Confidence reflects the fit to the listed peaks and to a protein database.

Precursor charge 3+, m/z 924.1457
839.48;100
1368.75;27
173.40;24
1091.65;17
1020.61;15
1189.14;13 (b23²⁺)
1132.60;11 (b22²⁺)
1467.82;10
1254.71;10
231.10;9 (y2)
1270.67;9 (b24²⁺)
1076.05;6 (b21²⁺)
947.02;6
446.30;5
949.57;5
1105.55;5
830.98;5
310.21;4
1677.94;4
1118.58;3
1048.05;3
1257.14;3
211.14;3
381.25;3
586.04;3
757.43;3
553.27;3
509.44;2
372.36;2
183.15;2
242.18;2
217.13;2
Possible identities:
* ASTNLAVFHSPFLAHATSLQGLLYPD (0.60)
Neutral mass: 2769.415 Da

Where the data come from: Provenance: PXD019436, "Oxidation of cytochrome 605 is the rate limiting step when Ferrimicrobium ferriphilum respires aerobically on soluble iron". Organism: Ferrimicrobium acidiphilum DSM 19497. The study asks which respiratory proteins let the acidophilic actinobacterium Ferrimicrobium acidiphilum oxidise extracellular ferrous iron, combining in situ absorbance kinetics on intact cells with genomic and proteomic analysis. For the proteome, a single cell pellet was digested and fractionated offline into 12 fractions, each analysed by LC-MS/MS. Experimental condition: run type: fraction series; strain: DSM 19497; material: cells; fraction: basic reverse phase fraction 07. Cleaved with trypsin. Acquisition: HCD on Orbitrap Fusion.